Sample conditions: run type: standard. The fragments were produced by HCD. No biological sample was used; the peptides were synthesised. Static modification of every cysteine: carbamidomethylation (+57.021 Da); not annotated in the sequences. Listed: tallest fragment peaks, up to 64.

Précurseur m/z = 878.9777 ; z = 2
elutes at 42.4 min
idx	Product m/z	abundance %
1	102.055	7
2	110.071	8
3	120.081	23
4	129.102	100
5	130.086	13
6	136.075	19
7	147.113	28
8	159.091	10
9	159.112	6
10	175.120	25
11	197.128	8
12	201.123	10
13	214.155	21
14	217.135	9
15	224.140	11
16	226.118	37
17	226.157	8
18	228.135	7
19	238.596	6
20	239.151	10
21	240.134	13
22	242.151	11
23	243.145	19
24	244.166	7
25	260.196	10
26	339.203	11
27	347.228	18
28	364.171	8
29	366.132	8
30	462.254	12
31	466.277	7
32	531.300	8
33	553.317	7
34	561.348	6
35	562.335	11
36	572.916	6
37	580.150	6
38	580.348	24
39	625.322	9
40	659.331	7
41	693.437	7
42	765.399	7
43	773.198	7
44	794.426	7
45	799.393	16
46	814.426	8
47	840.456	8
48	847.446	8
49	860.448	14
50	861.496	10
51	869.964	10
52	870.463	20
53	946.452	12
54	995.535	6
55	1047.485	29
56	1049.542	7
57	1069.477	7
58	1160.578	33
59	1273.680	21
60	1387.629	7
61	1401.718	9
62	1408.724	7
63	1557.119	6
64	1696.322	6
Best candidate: QLNKLLTFSSYDSLK
Estimated confidence: 99%
Modified residues: none; Formula: C80H129N19O25; Residues the ladder does not order: Q1-L2, N3-K4
Assigned peaks:
147.113 y1
260.196 y2
347.228 y3
462.254 y4
625.322 y5
799.393 y7
946.452 y8
1047.485 y9
1160.578 y10
1273.680 y11
242.151 b2
129.102 y1-H2O
130.086 y1-NH3
224.140 b2-H2O
466.277 b4-H2O
580.348 b5-NH3
693.437 b6-NH3
214.155 a2
869.964 prec-H2O++
870.463 prec-NH3++
201.123 SL internal
228.135 LN internal
243.145 NK internal
366.132 SYD internal
120.081 Imm-F
136.075 Imm-Y